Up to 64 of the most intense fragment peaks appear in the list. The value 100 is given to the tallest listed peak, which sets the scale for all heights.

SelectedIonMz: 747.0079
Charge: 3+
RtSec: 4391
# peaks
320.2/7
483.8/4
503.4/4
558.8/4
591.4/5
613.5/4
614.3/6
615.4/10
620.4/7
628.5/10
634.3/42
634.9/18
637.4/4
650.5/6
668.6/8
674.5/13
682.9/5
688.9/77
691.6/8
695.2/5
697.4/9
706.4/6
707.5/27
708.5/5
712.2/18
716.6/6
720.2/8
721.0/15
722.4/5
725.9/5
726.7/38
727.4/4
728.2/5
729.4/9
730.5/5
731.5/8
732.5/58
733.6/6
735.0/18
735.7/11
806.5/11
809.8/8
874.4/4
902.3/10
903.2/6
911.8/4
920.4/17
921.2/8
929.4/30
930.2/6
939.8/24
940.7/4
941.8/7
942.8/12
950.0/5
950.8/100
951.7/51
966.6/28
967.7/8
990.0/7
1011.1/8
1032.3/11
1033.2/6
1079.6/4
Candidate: unidentified
Measured neutral mass: 2238.002 Da

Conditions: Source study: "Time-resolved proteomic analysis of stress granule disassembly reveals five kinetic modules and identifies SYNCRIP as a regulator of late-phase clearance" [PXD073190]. Taxonomy: Homo sapiens. Sample details: strain: HEK293T; material: stress granule cores (cells); genotype: Halo-FLAG-G3BP1 expression; treatment: sodium arsenite stress then recovery, VL1 UV crosslinking; dose: 300 µM arsenite, 30 min; extract: anti-FLAG immunoprecipitation of G3BP1-proximal proteins. Enzymatic digestion was performed using trypsin. Fragment spectra were generated by CID and measured on LTQ Orbitrap. The fragment scans are low resolution (about ±0.5 m/z).